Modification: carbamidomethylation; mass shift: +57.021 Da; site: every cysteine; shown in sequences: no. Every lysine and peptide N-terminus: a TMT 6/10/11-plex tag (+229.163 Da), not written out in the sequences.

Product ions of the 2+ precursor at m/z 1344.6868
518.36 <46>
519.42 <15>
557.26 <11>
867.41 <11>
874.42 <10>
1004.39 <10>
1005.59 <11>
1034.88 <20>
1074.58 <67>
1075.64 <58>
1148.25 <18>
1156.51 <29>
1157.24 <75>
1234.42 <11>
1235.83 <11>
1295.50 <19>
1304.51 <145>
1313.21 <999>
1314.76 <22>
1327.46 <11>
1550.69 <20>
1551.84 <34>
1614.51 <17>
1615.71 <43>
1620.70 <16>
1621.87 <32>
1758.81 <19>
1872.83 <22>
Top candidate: M(ox)PFPVNHGASSEDSLLQDAAK
Posterior probability: 90%
Also possible: none close
Modified residues: oxidation on M1 | Molecular formula: C111[13C]8H188N28[15N]2O38S | Monoisotopic mass: 2687.3631 Da | Bond coverage: 5 of 20 | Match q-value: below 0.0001 | Source protein: Ubiquitin carboxyl-terminal hydrolase isozyme L1 (Uchl1, Q9R0P9) | Position in protein: 179-199 | Order not shown by the fragments: P2-F3, P4-D13, S14-L15, L16-D18, A19-K21
Peak identities:
518.36 <46> "y3"
519.42 <15> "y3 13C"
557.26 <11> "unknown"
867.41 <11> "unknown"
874.42 <10> "y6"
1004.39 <10> "unknown"
1005.59 <11> "unknown"
1034.88 <20> "y18^2+"
1074.58 <67> "y8"
1075.64 <58> "unknown"
1148.25 <18> "unknown"
1156.51 <29> "y20^2+"
1157.24 <75> "unknown"
1234.42 <11> "unknown"
1235.83 <11> "unknown"
1295.50 <19> "unknown"
1304.51 <145> "unknown"
1313.21 <999> "unknown"
1314.76 <22> "unknown"
1327.46 <11> "unknown"
1550.69 <20> "unknown"
1551.84 <34> "unknown"
1614.51 <17> "unknown"
1615.71 <43> "unknown"
1620.70 <16> "unknown"
1621.87 <32> "unknown"
1758.81 <19> "unknown"
1872.83 <22> "unknown"

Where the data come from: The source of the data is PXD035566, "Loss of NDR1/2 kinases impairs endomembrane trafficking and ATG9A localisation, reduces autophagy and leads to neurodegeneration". The biological source of the sample is Mus musculus. Sample conditions: strain: C57BL/6J background; material: hippocampus; time: postnatal day 20; extract: total proteome (phospho-enrichment flow-through), high-pH reversed-phase fraction; tmt mix: 5 control and 5 Ndr1/2 double knockout hippocampi; fraction: high-pH fraction 4. Digestion: trypsin. Which instrument and fragmentation? Orbitrap Eclipse and CID. The fragment scans are low resolution (about ±0.5 m/z).